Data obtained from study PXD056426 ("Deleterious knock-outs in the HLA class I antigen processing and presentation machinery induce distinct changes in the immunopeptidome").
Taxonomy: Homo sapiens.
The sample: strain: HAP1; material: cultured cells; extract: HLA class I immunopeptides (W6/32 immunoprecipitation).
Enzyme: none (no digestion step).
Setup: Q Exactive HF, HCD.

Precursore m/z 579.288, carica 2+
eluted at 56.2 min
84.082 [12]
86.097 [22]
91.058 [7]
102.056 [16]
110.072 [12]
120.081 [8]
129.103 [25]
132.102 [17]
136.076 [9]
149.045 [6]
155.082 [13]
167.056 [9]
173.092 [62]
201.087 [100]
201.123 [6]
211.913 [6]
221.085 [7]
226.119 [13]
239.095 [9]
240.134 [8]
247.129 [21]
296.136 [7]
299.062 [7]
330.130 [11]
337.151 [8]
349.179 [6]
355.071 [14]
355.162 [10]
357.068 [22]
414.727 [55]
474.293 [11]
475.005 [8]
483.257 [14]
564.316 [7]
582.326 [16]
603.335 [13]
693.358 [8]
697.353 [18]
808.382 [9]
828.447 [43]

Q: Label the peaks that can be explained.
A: 201.087 (b2); 173.092 (a2); 414.727 (y7 2+); 828.447 (y7); 86.097 (imm L/I); 247.129 (y2); 697.353 (internal PQEKVD); 132.102 (y1); 102.056 (imm E); 582.326 (internal PQEKV); 483.257 (internal PQEK); 226.119 (internal PQ); 603.335 (y5); 84.082 (imm K-NH3); 474.293 (y4); 330.130 (b3); 355.162 (internal EPQ); 337.151 (internal EPQ-H2O)

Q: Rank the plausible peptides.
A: AEEPQEKVDL
Match confidence: 0.99
Close rivals: n/a

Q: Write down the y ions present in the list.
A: y1, y2, y4, y5 and y7.